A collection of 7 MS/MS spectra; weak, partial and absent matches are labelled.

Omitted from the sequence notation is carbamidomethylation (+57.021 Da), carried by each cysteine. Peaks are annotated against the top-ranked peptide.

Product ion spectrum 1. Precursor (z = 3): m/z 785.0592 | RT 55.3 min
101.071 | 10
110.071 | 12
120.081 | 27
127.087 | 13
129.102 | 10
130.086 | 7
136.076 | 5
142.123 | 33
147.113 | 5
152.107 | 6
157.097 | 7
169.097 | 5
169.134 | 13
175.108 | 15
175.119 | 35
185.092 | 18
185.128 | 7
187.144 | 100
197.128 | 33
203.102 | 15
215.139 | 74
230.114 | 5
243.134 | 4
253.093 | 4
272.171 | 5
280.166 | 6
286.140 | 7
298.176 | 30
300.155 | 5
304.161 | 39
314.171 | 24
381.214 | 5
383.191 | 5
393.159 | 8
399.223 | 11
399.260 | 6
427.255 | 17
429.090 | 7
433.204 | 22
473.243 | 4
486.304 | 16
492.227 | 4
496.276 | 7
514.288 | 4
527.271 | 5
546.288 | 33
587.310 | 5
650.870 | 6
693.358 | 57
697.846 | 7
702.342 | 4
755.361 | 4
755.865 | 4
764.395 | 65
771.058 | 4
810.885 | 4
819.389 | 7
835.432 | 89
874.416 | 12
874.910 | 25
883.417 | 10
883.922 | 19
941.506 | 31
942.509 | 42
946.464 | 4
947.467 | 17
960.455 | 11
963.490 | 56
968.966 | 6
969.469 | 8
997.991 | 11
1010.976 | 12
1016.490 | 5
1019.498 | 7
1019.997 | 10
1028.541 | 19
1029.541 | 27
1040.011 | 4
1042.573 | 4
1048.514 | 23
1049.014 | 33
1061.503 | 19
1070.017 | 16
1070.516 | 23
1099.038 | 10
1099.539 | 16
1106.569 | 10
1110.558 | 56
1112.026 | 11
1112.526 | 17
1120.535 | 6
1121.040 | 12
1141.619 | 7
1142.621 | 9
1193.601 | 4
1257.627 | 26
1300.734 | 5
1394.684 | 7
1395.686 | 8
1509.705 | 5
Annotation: y_1 +R (175.119), y_2 +E (304.161), y_3 +E (433.204), y_4 +L (546.288), y_5 +F (693.358), y_6 +A (764.395), y_7 +A (835.432), y_8 +Q (963.490), y_9 +F (1110.558), y_10 +F (1257.627), y_11 +H (1394.684), y_11++ (697.846), y_12 +D (1509.705), y_12++ (755.361), y_13++ +Q (819.389), y_14++ +Q (883.417), y_15++ +K[Carbamyl] (968.966), y_16++ +T (1019.498), y_17++ +T (1070.017), y_18++ +T (1120.535), b_2 +IT (215.139), y_8-NH3 (946.464), y_8-H2O++ (473.243), y_14-H2O++ (874.416), y_14-NH3++ (874.910), y_15-NH3++ (960.455), y_16-NH3++ (1010.976), y_17-NH3++ (1061.503), y_18-NH3++ (1112.026), b_2-H2O (197.128), b_3-H2O (298.176), b_4-H2O (399.223), a_2 (187.144), int. TT-CO (175.108), int. TT-H2O (185.092), int. TT (203.102), int. LE (243.134), int. DH (253.093), Imm-Q (101.071), Imm-H (110.071), Imm-F (120.081), y_12++ 13C (755.865), y_14++ 13C (883.922), y_15++ 13C (969.469), y_16++ 13C (1019.997), y_17++ 13C (1070.516), y_18-NH3++ 13C (1112.526), y_18++ 13C (1121.040), y_11 13C (1395.686)
Peptide matches:
#1 ITTTK[Carbamyl]QQDHFFQAAFLEER, very strong, 98%
PTMs: carbamylation on K5 | Monoisotopic mass: 2352.1499 Da | Precursor error: +2.5 ppm | Species: Homo sapiens | Neutral mass: 2352.156 Da

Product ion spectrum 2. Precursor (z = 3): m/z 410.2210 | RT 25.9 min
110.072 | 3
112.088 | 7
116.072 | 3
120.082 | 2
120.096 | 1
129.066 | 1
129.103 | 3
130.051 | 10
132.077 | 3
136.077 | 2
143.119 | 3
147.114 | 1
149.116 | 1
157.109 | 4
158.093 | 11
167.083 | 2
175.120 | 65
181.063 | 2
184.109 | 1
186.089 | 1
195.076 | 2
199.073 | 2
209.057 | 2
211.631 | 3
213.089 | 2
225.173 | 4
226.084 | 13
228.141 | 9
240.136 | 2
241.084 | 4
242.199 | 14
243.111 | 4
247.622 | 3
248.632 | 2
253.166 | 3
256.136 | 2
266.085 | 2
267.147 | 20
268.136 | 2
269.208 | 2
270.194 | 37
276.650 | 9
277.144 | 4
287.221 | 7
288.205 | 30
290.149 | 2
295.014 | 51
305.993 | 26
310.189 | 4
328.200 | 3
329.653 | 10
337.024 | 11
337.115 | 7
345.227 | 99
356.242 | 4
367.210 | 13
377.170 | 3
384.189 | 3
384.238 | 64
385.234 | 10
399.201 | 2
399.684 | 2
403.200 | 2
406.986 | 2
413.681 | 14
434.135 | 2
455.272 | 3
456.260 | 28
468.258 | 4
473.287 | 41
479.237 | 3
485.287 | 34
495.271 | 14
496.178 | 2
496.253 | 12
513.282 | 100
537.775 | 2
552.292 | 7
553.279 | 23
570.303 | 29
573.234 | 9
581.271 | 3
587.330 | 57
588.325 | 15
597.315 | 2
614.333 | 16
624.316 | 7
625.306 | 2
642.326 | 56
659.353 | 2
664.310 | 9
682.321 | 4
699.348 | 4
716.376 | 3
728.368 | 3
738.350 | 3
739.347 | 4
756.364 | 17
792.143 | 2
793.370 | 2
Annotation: y_1 +R (175.120), y_2 +L (288.205), y_3 +G (345.227), y_4 +Q (473.287), y_5 +N (587.330), y_6 +E (716.376), b_2 +RL (270.194), b_3 +N (384.238), b_4 +E (513.282), b_5 +E (642.326), b_6 +N (756.364), y_1-H2O (157.109), y_1-NH3 (158.093), y_3-NH3 (328.200), y_4-NH3 (456.260), y_5-NH3 (570.303), y_6-NH3 (699.348), b_2-NH3 (253.166), b_3-NH3 (367.210), b_3-NH3++ (184.109), b_4-H2O (495.271), b_4-NH3 (496.253), b_4-NH3++ (248.632), b_5-H2O (624.316), b_6-NH3 (739.347), a_2 (242.199), a_3 (356.242), a_4 (485.287), a_5 (614.333), int. QG (186.089), int. NQ (243.111), Imm-R-NH3 (112.088)
Peptide matches:
#1 RLNEENQGLR, very strong, 99%
PTMs: none | Monoisotopic mass: 1227.6320 Da | Precursor error: +7.5 ppm | Species: Homo sapiens | Neutral mass: 1227.641 Da

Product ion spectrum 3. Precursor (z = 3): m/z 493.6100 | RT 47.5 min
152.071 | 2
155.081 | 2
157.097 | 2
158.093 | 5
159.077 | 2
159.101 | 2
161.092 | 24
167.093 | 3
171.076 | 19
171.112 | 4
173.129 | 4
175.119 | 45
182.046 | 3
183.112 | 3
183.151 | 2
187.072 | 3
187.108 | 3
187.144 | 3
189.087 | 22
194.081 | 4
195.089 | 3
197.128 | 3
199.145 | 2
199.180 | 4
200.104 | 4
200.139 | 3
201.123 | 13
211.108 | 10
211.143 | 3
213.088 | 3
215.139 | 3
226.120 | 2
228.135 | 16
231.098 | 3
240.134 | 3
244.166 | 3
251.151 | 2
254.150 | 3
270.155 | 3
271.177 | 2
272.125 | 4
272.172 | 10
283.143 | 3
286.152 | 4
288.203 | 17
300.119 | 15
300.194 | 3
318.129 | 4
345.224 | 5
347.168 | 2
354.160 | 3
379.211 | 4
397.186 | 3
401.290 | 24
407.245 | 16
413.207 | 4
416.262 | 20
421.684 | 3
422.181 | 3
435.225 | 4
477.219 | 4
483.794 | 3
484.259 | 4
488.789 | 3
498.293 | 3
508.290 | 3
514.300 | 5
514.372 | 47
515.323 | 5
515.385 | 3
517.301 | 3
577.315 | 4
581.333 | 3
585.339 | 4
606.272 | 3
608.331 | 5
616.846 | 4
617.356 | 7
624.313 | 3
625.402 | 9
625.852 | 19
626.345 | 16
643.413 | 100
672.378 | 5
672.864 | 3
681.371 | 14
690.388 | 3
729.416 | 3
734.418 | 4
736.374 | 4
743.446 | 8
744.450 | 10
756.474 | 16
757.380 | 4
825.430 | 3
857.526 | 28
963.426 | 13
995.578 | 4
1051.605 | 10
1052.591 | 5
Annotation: y_1 +R (175.119), y_2 +L (288.203), y_3 +G (345.224), y_4 +A (416.262), y_7 +LQV (756.474), y_8 +T (857.526), y_10 +GH (1051.605), y_12++ +AQ (625.852), b_2 +VQ (228.135), y_1-NH3 (158.093), y_9-H2O++ (488.789), y_10-H2O++ (517.301), y_11-H2O++ (581.333), y_12-H2O++ (616.846), y_13-NH3++ (681.371), b_2-NH3 (211.108), a_2 (200.139), a_3 (271.177)
Peptide matches:
#1 VQAQGHTLQVAGLR with an M+1 precursor, weak, 60%
#2 VQAQ[Deamidated]GHTLQVAGLR, very weak, 25%
Species: Homo sapiens | Neutral mass: 1477.808 Da (M+1 peak)

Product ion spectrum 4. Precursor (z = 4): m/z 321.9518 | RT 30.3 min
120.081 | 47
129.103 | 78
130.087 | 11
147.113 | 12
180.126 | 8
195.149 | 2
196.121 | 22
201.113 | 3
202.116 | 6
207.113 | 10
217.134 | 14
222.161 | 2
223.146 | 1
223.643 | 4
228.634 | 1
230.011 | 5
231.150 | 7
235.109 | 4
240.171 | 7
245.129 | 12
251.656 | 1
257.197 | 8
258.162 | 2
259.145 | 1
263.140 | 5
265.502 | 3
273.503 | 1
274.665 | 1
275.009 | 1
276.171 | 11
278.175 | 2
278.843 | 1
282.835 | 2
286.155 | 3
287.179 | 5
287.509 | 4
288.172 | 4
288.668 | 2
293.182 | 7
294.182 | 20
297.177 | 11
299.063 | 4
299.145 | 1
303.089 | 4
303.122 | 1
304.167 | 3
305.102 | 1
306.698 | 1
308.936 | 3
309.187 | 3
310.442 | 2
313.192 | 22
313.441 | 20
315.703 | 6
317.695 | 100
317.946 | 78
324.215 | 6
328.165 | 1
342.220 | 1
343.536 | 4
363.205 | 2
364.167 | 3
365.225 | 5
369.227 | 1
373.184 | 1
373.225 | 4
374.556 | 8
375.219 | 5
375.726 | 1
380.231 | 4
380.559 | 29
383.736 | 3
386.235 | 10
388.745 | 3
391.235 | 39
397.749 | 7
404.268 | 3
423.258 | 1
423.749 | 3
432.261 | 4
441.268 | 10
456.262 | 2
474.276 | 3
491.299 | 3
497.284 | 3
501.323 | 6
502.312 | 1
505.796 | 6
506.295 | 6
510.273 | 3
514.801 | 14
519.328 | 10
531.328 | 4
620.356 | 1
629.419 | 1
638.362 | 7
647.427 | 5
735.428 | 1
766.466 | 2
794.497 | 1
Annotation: y_1 +K (147.113), y_2 +F (294.182), y_3 +P (391.235), y_3++ (196.121), y_4 +K (519.328), y_5 +K (647.427), y_5++ (324.215), y_6 +F (794.497), y_6++ (397.749), y_6+++ (265.502), y_7++ +S (441.268), y_8++ +F (514.801), y_8+++ (343.536), y_9+++ +K (386.235), b_2 +KK (257.197), b_2++ (129.103), b_3 +F (404.268), b_4 +S (491.299), b_5 +F (638.362), b_6 +K (766.466), b_6++ (383.736), b_9+++ +KPF (380.231), y_1-NH3 (130.087), y_2-H2O (276.171), y_3-H2O (373.225), y_4-H2O (501.323), y_4-NH3++ (251.656), y_5-NH3++ (315.703), y_7-H2O++ (432.261), y_8-H2O++ (505.796), b_2-NH3 (240.171), b_4-NH3 (474.276), b_5-H2O (620.356), b_6-NH3++ (375.219), precursor-NH3++++ (317.695), int. FS-CO (207.113), int. PF-CO (217.134), int. FS (235.109), int. PF (245.129), int. KFS (363.205), int. KFSF (510.273), Imm-F (120.081), precursor-NH3++++ 13C (317.946), y_8-H2O++ 13C (506.295)
Peptide matches:
#1 KKFSFKKPFK, very strong, 99%
PTMs: none | Monoisotopic mass: 1283.7754 Da | Precursor error: +2.1 ppm | Species: Homo sapiens | Neutral mass: 1283.778 Da

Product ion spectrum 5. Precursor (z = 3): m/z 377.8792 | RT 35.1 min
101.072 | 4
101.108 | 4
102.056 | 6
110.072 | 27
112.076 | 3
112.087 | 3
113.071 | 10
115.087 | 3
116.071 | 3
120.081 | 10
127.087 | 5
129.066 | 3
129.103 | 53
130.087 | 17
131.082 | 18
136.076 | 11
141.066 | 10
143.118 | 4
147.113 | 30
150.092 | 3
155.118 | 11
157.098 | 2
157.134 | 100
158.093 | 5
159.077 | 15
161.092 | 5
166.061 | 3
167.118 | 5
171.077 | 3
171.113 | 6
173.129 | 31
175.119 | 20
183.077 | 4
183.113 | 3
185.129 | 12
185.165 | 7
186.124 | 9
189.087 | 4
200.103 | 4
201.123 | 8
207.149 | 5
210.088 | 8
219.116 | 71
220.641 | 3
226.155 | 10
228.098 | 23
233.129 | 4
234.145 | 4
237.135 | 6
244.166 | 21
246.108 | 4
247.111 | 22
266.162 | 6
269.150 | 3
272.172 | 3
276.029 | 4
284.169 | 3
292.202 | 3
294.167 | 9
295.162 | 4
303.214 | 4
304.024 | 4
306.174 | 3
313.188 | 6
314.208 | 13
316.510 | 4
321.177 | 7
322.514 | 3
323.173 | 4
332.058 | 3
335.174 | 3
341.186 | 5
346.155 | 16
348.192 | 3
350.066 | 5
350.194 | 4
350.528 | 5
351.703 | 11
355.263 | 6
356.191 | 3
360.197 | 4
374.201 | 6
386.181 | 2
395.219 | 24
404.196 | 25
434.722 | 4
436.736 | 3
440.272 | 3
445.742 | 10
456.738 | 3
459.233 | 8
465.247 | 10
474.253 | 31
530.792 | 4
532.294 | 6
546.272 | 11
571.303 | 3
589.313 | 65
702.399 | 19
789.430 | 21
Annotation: y_1 +K (147.113), y_2 +P (244.166), y_3 +C (404.196), y_4 +K (532.294), y_5 +G (589.313), y_5++ (295.162), y_6 +I (702.399), y_6++ (351.703), y_7 +S (789.430), y_7++ (395.219), y_8++ +T (445.742), y_9++ +G (474.253), y_10++ +L (530.792), b_2 +AL (185.129), y_1-H2O (129.103), y_1-NH3 (130.087), y_2-H2O (226.155), y_8-H2O++ (436.736), y_9-H2O++ (465.247), b_2-H2O (167.118), a_2 (157.134), int. GTS-H2O (228.098), int. GTS (246.108), int. GKC (346.155), Imm-K (101.108)
Peptide matches:
#1 ALGTSIGKCPK, very strong, 99%
PTMs: only the fixed ones | Monoisotopic mass: 1130.6118 Da | Precursor error: +3.5 ppm | Species: Homo sapiens | Neutral mass: 1130.616 Da

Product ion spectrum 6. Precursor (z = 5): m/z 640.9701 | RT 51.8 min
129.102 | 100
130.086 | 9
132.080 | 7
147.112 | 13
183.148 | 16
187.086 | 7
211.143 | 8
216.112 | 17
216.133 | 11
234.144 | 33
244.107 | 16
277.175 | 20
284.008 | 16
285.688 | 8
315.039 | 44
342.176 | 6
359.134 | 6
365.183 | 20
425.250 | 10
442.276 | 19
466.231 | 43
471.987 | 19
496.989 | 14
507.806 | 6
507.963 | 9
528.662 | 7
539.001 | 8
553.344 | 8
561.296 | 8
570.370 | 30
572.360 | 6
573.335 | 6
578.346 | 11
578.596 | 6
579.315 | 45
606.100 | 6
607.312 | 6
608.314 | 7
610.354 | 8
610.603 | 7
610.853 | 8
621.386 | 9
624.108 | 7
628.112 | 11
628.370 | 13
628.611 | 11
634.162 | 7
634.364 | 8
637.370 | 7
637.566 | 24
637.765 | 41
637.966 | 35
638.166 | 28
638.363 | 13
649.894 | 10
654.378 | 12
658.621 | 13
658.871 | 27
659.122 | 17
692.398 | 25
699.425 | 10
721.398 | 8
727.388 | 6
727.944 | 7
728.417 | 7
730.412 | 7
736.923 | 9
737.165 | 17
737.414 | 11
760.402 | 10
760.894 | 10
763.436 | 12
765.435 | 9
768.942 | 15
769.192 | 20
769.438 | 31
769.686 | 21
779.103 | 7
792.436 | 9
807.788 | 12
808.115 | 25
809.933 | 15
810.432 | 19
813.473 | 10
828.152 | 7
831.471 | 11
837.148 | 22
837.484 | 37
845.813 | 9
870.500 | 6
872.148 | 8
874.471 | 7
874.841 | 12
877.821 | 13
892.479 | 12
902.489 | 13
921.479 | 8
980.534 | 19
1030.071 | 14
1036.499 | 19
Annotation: y_1 +K (147.112), y_2 +S (234.144), y_3 +M (365.183), y_4 +T (466.231), y_5 +L (579.315), y_6 +L (692.398), y_7 +A (763.436), y_8 +E (892.479), y_13++ (760.402), y_14++ +V (809.933), y_16++ +GK (902.489), y_18++ +GV (980.534), y_19++ +V (1030.071), y_24+++ (877.821), b_2++ +KK (129.102), b_4 +NA (442.276), b_5 +K (570.370), b_5++ (285.688), b_9++ (507.806), b_11++ +KV (621.386), b_12++ +G (649.894), b_13++ +V (699.425), b_14++ +G (727.944), b_22+++ (813.473), b_23+++ +A (837.148), b_24+++ +L (874.841), y_1-NH3 (130.086), y_2-H2O (216.133), y_8-H2O (874.471), b_4-NH3 (425.250), b_5-NH3 (553.344), b_5-NH3++ (277.175), precursor-H2O^5 (637.370), precursor-NH3^5 (637.566), int. PL-CO (183.148), int. PL (211.143), int. GW-CO (216.112), int. GW (244.107), int. GWD (359.134), int. PLSFK (573.335), precursor-NH3^5 13C (637.765), precursor-NH3^5 13C2 (637.966), precursor-NH3^5 13C3 (638.166), y_14++ 13C (810.432), b_23+++ 13C (837.484)
Peptide matches:
#1 KKNAKPLSFKVGVGKVIRGWDEALLTMSK, very strong, 99%
PTMs: none | Monoisotopic mass: 3199.8267 Da | Precursor error: -3.9 ppm | Species: Homo sapiens | Neutral mass: 3199.814 Da

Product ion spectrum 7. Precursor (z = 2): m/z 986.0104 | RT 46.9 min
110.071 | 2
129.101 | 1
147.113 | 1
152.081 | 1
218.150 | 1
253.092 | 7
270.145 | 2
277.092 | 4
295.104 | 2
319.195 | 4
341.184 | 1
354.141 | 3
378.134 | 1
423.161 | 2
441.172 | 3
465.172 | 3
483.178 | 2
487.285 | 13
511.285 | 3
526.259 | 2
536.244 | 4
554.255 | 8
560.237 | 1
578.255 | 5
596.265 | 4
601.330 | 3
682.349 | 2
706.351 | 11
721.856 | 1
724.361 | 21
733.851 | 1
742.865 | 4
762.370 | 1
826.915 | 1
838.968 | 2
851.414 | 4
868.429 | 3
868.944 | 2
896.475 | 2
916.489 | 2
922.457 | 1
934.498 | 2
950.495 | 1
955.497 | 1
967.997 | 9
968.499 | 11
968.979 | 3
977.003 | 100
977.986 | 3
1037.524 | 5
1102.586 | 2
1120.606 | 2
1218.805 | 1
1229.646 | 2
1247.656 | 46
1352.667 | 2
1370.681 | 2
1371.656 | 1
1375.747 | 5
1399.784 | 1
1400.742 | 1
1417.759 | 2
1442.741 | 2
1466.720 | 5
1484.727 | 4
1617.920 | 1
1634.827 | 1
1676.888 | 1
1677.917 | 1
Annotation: y_1 +K (147.113), y_2 +A (218.150), y_3 +T (319.195), y_5 +PA (487.285), y_6 +N (601.330), y_8 +SY (851.414), y_9 +V (950.495), y_10 +S (1037.524), y_12 +PI (1247.656), y_13 +K (1375.747), y_16++ +TSL (838.968), y_17++ +D (896.475), b_2 +[Acetyl]-HD (295.104), b_4 +TS (483.178), b_5 +L (596.265), b_6 +K (724.361), b_8 +PI (934.498), b_10 +SV (1120.606), b_12 +SY (1370.681), b_13 +N (1484.727), b_13++ (742.865), b_15++ +PA (826.915), y_1-H2O (129.101), y_12-H2O (1229.646), b_2-H2O (277.092), b_3-H2O (378.134), b_4-H2O (465.172), b_5-H2O (578.255), b_6-H2O (706.351), b_8-H2O (916.489), b_10-H2O (1102.586), b_12-H2O (1352.667), b_13-H2O (1466.720), b_15-H2O (1634.827), b_16-H2O++ (868.429), b_16-NH3++ (868.944), a_1 (152.081), precursor-H2O++ (977.003), int. PAT (270.145), Imm-H (110.071)
Peptide matches:
#1 [Acetyl]-HDTSLKPISVSYNPATAK, very strong, 99%
PTMs: acetylation on the N-terminus | Monoisotopic mass: 1970.0109 Da | Precursor error: -2.4 ppm | Species: Homo sapiens | Neutral mass: 1970.006 Da

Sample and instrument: The analysed material came from Homo sapiens. Digestion was done with trypsin. The spectra were recorded with HCD fragmentation.